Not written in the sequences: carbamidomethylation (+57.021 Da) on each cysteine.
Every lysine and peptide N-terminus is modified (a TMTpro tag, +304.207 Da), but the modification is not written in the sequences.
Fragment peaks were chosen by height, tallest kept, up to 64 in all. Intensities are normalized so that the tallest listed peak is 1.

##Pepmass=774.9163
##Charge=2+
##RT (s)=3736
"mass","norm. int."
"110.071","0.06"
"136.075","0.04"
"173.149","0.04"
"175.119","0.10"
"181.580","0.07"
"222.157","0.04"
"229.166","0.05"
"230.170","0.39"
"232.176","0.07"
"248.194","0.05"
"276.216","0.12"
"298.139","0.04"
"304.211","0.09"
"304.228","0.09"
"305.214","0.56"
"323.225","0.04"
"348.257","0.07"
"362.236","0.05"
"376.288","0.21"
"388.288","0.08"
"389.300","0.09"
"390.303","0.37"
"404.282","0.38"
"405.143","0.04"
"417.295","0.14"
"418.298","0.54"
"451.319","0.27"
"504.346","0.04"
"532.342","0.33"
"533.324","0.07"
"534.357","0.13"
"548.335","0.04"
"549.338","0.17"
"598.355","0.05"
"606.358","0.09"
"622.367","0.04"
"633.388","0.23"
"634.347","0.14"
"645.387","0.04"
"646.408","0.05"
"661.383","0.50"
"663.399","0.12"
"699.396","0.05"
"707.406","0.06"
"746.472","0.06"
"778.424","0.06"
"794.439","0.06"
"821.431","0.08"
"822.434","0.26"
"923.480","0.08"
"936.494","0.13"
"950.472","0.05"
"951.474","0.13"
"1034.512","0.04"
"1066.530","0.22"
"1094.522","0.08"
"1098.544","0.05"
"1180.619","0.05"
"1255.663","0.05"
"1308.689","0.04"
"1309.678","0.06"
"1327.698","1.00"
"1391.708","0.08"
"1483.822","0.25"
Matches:
1. IMGTDEM[+15.9949]K | high, 99%
Modifications: oxidation on M7 | Chemical formula: C53[13C]14H115N11[15N]4O21S2 | Theoretical neutral mass: 1547.8184 Da | Precursor error: -0.3 ppm | Share of listed intensity explained: 35% | Taxon: Mus musculus | Measured neutral mass: 1547.818 Da | Order taken from the database: none
Fragment annotation:
| m/z | ion |
|---|---|
| 305.214 | cleaved tag |
| 390.303 | a1 |
| 405.143 | int. MGTD |
| 418.298 | b1 |
| 451.319 | y1 |
| 534.357 | y2-CH4SO |
| 549.338 | b2 |
| 598.355 | y2 |
| 606.358 | b3 |
| 663.399 | y3-CH4SO |
| 707.406 | b4 |
| 778.424 | y4-CH4SO |
| 794.439 | a5 |
| 822.434 | b5 |
| 923.480 | a6 |
| 936.494 | y6-CH4SO |
| 951.474 | b6 |
| 1034.512 | b7-CH4SO |

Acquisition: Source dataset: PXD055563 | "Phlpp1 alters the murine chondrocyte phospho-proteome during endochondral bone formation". The sample derives from Mus musculus. The proteins had been digested by trypsin. The mass spectrometer was Orbitrap Fusion Lumos.